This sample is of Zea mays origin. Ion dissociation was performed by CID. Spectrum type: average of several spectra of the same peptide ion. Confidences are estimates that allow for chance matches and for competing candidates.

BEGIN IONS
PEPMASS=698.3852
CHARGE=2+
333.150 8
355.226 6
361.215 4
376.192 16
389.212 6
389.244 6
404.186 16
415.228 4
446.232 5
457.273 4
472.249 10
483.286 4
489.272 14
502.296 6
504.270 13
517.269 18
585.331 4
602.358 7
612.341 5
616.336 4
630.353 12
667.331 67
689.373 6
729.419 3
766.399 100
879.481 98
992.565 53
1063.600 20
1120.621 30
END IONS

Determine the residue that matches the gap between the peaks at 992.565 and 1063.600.
Observed 71.035, residue mass 71.037, matched to alanine (A).

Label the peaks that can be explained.
389.24: y3 +ITR
504.27: y4 +D
667.33: y5 +Y
766.40: y6 +V
879.48: y7 +L
992.57: y8 +L
1063.60: y9 +A
333.15: b4
404.19: b5 +A
517.27: b6 +L
630.35: b7 +L
729.42: b8 +V
612.34: b7-H2O
376.19: a5
489.27: a6
602.36: a7
689.37: precursor-H2O 2+
355.23: internal GALL
389.21: internal FGAL

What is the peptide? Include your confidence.
GAFGALLVYDITR 99%

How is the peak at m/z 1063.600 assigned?
For m/z 1063.600, the assignment is y9: the last 9 residues (ALLVYDITR), charge 1+.

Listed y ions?
y3, y4, y5, y6, y7, y8 and y9.

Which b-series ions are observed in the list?
b4, b5, b6, b7 and b8.

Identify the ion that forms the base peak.
m/z 766.399 is assigned as y6, that is, the last 6 residues (VYDITR), charge 1+.